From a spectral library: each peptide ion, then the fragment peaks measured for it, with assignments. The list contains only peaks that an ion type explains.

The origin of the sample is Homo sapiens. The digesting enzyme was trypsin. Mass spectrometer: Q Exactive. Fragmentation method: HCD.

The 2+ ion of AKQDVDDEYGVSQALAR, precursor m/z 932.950
136.075   11 imm(Y)
175.118   65 y1
183.112   17 b2-NH3
187.107   12 internal VS
198.087   10 internal SQ-H2O
200.139   68 b2
215.102   11 internal DV
216.097   34 internal SQ
229.129   14 y2-NH3
244.092   34 internal QD
246.156   23 y2
287.135   19 internal SQA
310.186   10 b3-H2O
328.195   42 b3
343.159   20 internal QDV
359.240   17 y3
360.104   12 internal DDE
430.277   21 y4
443.221   29 b4
471.253   10 internal KQDV
542.295   21 b5
558.336   13 y5
645.365   64 y6
657.315   16 b6
744.437   15 y7
772.344   18 b7
801.455   91 y8
824.889   13 y15-NH3^2+
901.394   10 b8
923.939   12 parent-H2O^2+
924.446   25 parent-NH3^2+
964.515   69 y9
1075.543   11 y10-H2O
1093.558   67 y10
1208.585   65 y11
1220.534   13 b11
1323.612   100 y12
1422.687   34 y13
1537.699   51 y14
1648.746   17 y15-NH3
1665.756   18 y15
Match confidence: very strong, 99%

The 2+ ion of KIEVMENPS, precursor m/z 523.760
185.091   10 y2-H2O
203.102   100 y2
212.103   3 internal NP
224.174   3 b2-H2O
242.184   3 b2
243.134   3 internal IE
261.092   5 internal ME
299.133   3 y3-H2O
317.144   5 y3
360.155   5 internal EVM
371.230   3 b3
375.132   6 internal MEN
442.302   4 a4
470.296   11 b4
514.755   22 parent-H2O^2+
515.250   29 parent-NH3^2+
601.338   6 b5
730.377   11 b6
827.397   14 b7-NH3
844.420   39 b7
Match confidence: very strong, 99%